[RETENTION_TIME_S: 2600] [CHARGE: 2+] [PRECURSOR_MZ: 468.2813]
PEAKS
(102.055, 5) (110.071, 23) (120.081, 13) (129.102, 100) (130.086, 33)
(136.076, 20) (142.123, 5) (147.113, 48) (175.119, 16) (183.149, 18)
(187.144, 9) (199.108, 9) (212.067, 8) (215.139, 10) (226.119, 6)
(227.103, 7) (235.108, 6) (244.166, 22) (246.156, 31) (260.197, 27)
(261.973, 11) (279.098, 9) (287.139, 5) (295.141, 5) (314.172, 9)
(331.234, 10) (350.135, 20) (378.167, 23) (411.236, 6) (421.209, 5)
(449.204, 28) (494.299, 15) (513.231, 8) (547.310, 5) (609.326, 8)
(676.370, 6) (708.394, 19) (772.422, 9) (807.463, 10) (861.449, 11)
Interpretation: KVVDYAIK (confident, 99%)
Formula: C44H74N10O12
Calculated monoisotopic mass: 934.5488 Da
Mass error: -0.8 ppm
From protein: Aspartyl/glutamyl-tRNA(Asn/Gln) amidotransferase subunit B (gatB, Q8R680)
Protein positions: 57-64
Organism: Fusobacterium nucleatum
Measured neutral mass: 934.548 Da
Stretches of unproven order: none
Assigned peaks: 129.102 -> y1-18, 130.086 -> y1-17, 136.076 -> Imm-Y, 147.113 -> y1, 260.197 -> y2, 314.172 -> VVD internal, 331.234 -> y3, 350.135 -> DYA internal, 378.167 -> VDY internal, 449.204 -> VDYA internal, 494.299 -> y4, 609.326 -> y5, 676.370 -> b6, 708.394 -> y6, 772.422 -> b7-17, 807.463 -> y7

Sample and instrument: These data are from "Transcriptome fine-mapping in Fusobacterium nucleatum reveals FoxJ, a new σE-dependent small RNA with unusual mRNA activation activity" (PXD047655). Species of origin: Fusobacterium nucleatum subsp. nucleatum ATCC 23726. Conditions of this sample: strain: ATCC 23726; material: cells; genome: NZ_CP028109.1. Enzyme used for proteolysis: trypsin. The instrument in this experiment was Orbitrap Fusion; ions were fragmented by HCD.